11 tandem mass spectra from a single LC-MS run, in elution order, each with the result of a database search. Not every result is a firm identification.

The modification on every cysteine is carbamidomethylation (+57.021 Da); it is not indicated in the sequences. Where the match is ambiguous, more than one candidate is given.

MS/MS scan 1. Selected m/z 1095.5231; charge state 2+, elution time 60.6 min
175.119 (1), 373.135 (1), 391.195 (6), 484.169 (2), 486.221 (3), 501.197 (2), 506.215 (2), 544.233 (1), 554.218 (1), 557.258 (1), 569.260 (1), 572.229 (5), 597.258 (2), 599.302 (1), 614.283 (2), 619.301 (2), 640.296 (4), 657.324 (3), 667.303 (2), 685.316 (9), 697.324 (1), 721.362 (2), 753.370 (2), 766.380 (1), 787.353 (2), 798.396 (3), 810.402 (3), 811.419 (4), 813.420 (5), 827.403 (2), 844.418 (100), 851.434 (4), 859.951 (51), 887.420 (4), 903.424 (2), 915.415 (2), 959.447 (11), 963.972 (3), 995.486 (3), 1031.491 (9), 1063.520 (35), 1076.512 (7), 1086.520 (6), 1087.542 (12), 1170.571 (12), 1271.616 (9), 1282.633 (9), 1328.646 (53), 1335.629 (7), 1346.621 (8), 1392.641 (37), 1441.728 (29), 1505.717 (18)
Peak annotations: 175.119: y1, 373.135: int ADDA, 391.195: y3, 484.169: b5-17, 501.197: b5, 506.215: y4, 544.233: a6, 554.218: b6-18, 572.229: b6, 619.301: y5, 657.324: a7, 667.303: b7-18, 685.316: b7, 753.370: y13^2, 798.396: b8, 827.403: y7-17, 844.418: y7, 959.447: y8, 1063.520: p-64^2, 1086.520: p-18^2, 1087.542: y9, 1170.571: y10-64, 1271.616: y11-64, 1282.633: b13-64, 1328.646: y12-64, 1335.629: y11, 1346.621: b13, 1392.641: y12, 1441.728: y13-64, 1505.717: y13
Likeliest peptide: AQADDALIGTM[+15.9949]KDPQLDSER 98%
PTMs: oxidation on M11
Theoretical neutral mass: 2189.0270 Da
Intensity explained: 77%
Bond coverage: 12 of 19

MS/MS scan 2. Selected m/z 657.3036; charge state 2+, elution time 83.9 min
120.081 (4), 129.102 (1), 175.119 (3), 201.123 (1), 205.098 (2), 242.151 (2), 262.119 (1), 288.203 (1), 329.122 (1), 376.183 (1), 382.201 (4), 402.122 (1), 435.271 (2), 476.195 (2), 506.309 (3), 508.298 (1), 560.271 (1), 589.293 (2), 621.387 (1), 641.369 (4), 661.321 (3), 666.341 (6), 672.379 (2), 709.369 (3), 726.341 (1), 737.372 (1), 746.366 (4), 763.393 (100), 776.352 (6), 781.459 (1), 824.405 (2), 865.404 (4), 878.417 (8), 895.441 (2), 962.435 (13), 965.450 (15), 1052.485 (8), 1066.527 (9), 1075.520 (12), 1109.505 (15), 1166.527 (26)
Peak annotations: 120.081: imm F, 175.119: y1, 205.098: b2, 262.119: b3, 288.203: y2, 382.201: y6^2, 435.271: y3, 476.195: int PCAF, 506.309: y4, 666.341: y5, 746.366: y6-17, 763.393: y6, 878.417: y7, 965.450: y8, 1052.485: y9, 1109.505: y10, 1166.527: y11
Likeliest peptide: FGGSSDPCAFIR 99%
PTMs: only the fixed ones
Theoretical neutral mass: 1312.5870 Da
Intensity explained: 72%
Bond coverage: 11 of 11

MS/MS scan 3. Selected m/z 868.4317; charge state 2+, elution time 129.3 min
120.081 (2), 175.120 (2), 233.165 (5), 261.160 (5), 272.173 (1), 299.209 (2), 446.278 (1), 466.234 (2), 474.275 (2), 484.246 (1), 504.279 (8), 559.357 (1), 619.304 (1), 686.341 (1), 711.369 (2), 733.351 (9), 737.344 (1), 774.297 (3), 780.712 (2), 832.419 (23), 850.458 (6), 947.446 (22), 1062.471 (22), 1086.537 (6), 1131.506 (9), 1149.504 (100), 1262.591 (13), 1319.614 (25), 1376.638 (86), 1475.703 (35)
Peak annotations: 120.081: imm F, 175.120: y1, 233.165: a2, 261.160: b2, 446.278: a5, 474.275: b5, 504.279: y4, 619.304: y5, 733.351: y6, 832.419: y7, 947.446: y8, 1062.471: y9, 1131.506: y10-18, 1149.504: y10, 1262.591: y11, 1319.614: y12, 1376.638: y13, 1475.703: y14
Likeliest peptide: LFVGGISDDVNDESLR 99%
PTMs: none
Theoretical neutral mass: 1734.8424 Da
Intensity explained: 93%
Bond coverage: 12 of 15

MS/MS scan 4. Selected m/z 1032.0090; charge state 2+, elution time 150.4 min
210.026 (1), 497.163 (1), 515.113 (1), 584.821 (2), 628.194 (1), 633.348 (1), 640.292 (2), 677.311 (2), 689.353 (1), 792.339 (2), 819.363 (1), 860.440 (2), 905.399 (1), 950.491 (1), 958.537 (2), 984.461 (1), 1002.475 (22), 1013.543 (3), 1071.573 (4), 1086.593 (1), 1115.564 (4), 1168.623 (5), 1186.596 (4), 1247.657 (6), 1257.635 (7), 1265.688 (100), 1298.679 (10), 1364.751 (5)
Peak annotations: 640.292: int PLDQAD, 677.311: y6, 792.339: y7, 984.461: y9-18, 1002.475: y9, 1115.564: y10, 1186.596: y11, 1257.635: y12
Likeliest peptide: GVQYQMVAAIPLDQADSEK 90%
PTMs: none
Theoretical neutral mass: 2062.0041 Da
Intensity explained: 22%
Bond coverage: 6 of 18

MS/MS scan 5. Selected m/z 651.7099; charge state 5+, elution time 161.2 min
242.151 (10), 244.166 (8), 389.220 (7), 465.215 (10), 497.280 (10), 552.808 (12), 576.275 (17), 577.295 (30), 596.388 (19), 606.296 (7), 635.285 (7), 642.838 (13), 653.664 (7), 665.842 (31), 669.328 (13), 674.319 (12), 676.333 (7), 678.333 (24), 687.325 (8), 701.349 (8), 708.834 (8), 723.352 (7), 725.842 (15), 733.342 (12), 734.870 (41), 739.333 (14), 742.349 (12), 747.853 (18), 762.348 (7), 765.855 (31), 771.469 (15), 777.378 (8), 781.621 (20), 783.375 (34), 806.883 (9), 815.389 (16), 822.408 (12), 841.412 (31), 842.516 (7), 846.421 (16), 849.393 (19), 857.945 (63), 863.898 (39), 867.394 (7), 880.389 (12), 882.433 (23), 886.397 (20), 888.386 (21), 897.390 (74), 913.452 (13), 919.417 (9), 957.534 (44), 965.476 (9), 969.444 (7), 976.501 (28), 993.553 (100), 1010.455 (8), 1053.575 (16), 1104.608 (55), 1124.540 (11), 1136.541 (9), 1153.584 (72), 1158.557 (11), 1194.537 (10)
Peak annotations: 552.808: y9^2, 665.842: y11^2, 842.516: y7, 849.393: y21^3, 897.390: b15-17^2, 957.534: y8, 965.476: y16^2, 1104.608: y9
Likeliest peptide: MPGYFIKDDEEHFSNNPEFDTDRIPIK 60%

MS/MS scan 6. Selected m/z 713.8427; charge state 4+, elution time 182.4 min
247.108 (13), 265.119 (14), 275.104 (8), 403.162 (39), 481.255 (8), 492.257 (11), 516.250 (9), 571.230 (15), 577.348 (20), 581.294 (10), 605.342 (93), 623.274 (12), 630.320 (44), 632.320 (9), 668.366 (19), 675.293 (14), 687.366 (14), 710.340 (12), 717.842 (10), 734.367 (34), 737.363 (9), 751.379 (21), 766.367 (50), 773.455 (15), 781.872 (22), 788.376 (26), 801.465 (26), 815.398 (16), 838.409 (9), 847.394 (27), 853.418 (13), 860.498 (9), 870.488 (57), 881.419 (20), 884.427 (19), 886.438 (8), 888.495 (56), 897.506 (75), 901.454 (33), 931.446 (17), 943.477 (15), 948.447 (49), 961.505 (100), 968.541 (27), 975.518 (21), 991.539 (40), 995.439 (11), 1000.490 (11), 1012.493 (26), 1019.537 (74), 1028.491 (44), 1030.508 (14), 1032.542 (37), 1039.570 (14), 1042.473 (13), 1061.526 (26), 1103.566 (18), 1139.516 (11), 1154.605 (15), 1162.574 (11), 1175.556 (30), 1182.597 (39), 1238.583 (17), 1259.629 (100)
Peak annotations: 265.119: a2, 275.104: b2-18, 403.162: b3-18, 481.255: y8^2, 516.250: b4-18, 571.230: int PGNCAA, 623.274: y5, 630.320: b5-17, 668.366: int PLKDDV, 687.366: y6-64, 717.842: y13^2, 734.367: y14-64^2, 766.367: y14^2, 881.419: b7-18, 897.506: y8-64, 961.505: y8, 968.541: y9-64, 1028.491: b8-18, 1032.542: y9, 1103.566: y10, 1175.556: b9-18
Likeliest peptide: EYQIIDHFFQPGNCAAPLKDDVM[+15.9949]K 90%
PTMs: oxidation on M23
Theoretical neutral mass: 2851.3309 Da
Intensity explained: 37%
Bond coverage: 6 of 23

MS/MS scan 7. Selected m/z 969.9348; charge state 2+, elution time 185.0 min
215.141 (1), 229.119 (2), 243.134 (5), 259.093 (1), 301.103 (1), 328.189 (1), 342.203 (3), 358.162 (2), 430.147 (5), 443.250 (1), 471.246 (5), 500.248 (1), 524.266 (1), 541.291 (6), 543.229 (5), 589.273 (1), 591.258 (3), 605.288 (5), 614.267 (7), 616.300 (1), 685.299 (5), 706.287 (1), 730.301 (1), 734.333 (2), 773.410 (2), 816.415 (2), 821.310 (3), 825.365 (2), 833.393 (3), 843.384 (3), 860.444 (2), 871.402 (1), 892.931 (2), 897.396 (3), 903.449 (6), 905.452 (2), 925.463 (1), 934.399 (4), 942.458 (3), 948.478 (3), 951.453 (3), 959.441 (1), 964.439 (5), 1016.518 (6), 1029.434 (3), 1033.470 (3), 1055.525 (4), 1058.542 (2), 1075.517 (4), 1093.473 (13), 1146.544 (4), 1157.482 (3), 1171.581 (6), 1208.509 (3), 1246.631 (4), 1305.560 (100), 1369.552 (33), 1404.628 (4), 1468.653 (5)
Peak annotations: 215.141: a2, 243.134: b2, 342.203: b3, 443.250: a4, 471.246: b4, 541.291: y4-64, 605.288: y4, 734.333: y5, 833.393: y6-64, 897.396: y6, 964.439: y7-64, 1093.473: y8-64, 1157.482: y8, 1208.509: y9-64, 1305.560: y10-64, 1369.552: y10, 1404.628: y11-64
Likeliest peptide: LEVEVPDEMYEPWM[+15.9949]R 99%
PTMs: oxidation on M14
Theoretical neutral mass: 1937.8539 Da
Intensity explained: 62%
Bond coverage: 8 of 14

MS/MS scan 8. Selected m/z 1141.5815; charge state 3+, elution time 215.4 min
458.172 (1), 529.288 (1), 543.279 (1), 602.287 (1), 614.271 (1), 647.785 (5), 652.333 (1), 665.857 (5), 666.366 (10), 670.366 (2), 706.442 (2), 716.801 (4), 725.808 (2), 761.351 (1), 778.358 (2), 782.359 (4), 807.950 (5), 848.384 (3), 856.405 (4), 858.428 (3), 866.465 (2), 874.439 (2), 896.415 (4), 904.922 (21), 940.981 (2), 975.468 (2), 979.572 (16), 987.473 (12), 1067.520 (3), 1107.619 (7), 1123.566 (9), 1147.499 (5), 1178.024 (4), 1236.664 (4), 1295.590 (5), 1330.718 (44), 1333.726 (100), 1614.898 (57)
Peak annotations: 529.288: b4, 647.785: b11^2, 670.366: y6, 725.808: b13-18^2, 782.359: b14-18^2, 807.950: y16^2, 848.384: b15^2, 858.428: b8, 896.415: b16-17^2, 904.922: b16^2, 979.572: y9, 987.473: b9, 1107.619: y11, 1147.499: b10, 1236.664: y12, 1333.726: y13, 1614.898: y16
Likeliest peptide: RFPQGGNTECFSSLNLPALPEGAPVLHSTAVR 90%
PTMs: only the fixed ones
Theoretical neutral mass: 3421.7201 Da
Intensity explained: 70%
Bond coverage: 12 of 31

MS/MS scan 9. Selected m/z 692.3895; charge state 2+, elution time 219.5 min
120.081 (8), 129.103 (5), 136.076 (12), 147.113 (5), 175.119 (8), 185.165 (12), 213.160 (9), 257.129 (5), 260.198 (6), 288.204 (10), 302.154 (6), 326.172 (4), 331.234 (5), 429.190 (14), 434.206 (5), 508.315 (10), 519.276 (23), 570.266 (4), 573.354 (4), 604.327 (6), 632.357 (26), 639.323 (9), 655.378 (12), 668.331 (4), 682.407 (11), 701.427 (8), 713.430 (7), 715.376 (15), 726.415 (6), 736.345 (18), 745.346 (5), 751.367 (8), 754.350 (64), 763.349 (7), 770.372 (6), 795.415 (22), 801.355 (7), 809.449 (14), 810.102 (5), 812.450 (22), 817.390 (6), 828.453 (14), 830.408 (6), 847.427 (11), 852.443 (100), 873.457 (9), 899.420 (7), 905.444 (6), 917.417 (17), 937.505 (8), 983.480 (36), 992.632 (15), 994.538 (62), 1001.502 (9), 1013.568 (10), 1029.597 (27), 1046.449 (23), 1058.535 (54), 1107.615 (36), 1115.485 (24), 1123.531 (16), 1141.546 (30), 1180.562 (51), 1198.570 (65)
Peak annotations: 120.081: imm F, 129.103: y1-18, 147.113: y1, 185.165: a2, 213.160: b2, 260.198: y2, 508.315: y4, 655.378: y5, 726.415: y6, 873.457: y7, 994.538: y10-64, 1001.502: y9, 1058.535: y10, 1107.615: y11-64
Likeliest peptide: LVIGGAM[+15.9949]AFTFLK 90%
PTMs: oxidation on M7
Theoretical neutral mass: 1382.7632 Da
Intensity explained: 22%
Bond coverage: 9 of 12
Probable second peptide in the scan: VAMIGSGM[+15.9949]IGGTMGYLCALR (3+, m/z 692.00): 175.119: y1, 288.204: y2, 302.154: b3, 519.276: y4, 632.357: y5, 763.349: b8, 795.415: y6, 852.443: y7, 983.480: y8, 1141.546: y10, 1198.570: y11

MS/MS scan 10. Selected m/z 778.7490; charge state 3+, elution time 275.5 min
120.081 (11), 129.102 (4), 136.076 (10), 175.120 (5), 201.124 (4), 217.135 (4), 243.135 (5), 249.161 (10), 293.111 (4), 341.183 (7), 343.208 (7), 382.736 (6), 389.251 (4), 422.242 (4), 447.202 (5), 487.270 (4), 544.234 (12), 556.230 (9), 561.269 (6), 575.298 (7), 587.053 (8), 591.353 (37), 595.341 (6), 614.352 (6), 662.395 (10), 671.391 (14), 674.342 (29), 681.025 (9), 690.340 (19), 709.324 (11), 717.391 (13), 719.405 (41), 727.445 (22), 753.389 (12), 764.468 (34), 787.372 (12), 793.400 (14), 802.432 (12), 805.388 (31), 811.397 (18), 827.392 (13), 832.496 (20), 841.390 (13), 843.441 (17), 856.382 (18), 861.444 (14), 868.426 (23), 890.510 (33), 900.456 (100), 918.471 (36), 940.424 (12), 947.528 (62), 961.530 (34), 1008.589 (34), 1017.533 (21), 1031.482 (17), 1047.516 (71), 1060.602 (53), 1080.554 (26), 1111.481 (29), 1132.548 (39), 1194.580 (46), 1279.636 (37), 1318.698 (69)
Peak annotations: 120.081: imm F, 175.120: y1, 343.208: y3, 671.391: y6, 843.441: y8, 900.456: y9, 1047.516: y10, 1194.580: y11
Likeliest peptide: TITGEQLVGVAAFFGGDSQLPAR 90%
PTMs: none
Theoretical neutral mass: 2333.2016 Da
Intensity explained: 20%
Bond coverage: 7 of 22

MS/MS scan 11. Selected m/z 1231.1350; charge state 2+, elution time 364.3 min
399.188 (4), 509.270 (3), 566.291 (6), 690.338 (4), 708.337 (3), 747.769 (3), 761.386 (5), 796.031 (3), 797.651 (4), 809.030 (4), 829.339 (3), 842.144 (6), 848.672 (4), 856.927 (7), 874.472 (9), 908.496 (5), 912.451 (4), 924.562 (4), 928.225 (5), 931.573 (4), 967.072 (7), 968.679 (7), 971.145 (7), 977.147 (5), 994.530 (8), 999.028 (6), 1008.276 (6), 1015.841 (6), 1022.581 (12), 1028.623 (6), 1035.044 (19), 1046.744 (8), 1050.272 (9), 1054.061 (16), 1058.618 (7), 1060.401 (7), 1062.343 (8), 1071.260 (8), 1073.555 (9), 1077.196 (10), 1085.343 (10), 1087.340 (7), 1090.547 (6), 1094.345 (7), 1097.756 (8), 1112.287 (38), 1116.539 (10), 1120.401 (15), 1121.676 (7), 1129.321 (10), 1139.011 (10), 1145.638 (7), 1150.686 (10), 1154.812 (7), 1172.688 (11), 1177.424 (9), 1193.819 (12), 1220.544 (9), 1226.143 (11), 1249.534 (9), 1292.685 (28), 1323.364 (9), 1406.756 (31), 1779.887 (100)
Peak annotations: 399.188: int PAET, 690.338: y6, 761.386: y7, 874.472: y8, 1145.638: y11, 1292.685: y12, 1779.887: y17
Likeliest peptide: LAVPAETPAGFDFSAILAAVESER 90%
PTMs: none
Theoretical neutral mass: 2460.2537 Da
Intensity explained: 25%
Bond coverage: 6 of 23

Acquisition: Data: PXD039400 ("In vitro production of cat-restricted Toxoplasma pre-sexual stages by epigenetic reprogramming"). Organisms in this study: Homo sapiens and Toxoplasma gondii RH. The sample: strain: RH AP2XII-1 mAID / AP2XI-2 mAID; material: infected human foreskin fibroblast cells; genotype: AP2XII-1 and AP2XI-2 conditional double knockdown (auxin-inducible degron); treatment: indole-3-acetic acid (AP2 depletion); time: 48 h; medium: DMEM with 10% fetal bovine serum. For digestion, trypsin was used. The mass spectrometer was Q Exactive HF.